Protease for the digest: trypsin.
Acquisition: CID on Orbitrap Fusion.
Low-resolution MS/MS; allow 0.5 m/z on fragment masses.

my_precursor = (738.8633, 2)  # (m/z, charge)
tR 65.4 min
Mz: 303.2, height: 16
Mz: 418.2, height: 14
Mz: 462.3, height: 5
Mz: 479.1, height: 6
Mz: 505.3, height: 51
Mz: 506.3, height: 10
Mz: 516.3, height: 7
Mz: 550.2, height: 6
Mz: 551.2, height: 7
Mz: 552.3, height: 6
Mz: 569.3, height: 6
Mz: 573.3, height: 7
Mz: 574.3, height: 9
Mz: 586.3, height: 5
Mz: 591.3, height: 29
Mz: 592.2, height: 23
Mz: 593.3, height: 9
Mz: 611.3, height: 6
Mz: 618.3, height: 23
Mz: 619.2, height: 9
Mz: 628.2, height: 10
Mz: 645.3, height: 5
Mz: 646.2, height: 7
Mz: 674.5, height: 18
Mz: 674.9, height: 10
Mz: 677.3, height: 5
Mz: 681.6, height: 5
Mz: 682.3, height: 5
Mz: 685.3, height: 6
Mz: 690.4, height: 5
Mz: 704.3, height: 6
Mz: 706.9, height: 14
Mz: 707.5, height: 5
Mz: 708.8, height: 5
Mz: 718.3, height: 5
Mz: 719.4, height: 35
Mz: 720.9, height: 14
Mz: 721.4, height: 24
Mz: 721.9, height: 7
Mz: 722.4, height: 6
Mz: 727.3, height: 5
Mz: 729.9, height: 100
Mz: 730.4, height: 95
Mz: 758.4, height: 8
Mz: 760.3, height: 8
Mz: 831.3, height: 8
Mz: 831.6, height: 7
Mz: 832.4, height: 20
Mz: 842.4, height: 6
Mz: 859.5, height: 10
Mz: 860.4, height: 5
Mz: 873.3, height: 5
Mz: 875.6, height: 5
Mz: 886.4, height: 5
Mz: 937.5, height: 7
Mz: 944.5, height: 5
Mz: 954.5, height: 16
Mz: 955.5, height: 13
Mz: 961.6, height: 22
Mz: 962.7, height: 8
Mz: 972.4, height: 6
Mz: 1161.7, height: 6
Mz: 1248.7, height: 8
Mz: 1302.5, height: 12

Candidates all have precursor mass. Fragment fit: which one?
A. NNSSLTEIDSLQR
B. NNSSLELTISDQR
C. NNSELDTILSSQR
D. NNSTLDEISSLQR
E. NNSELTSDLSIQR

Answer: B

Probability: 0.99
Ion assignments: 303.2 = y2; 418.2 = y3; 505.3 = y4; 618.3 = y5; 719.4 = y6; 832.4 = y7; 961.6 = y8; 1161.7 = y10; 1248.7 = y11; 516.3 = b5; 645.3 = b6; 758.4 = b7; 859.5 = b8; 972.4 = b9; 1302.5 = b12; 628.2 = b6-NH3; 842.4 = b8-NH3; 954.5 = b9-H2O; 729.9 = p-H2O++; 506.3 = y4 iso1; 619.2 = y5 iso1; 860.4 = b8 iso1; 962.7 = y8 iso1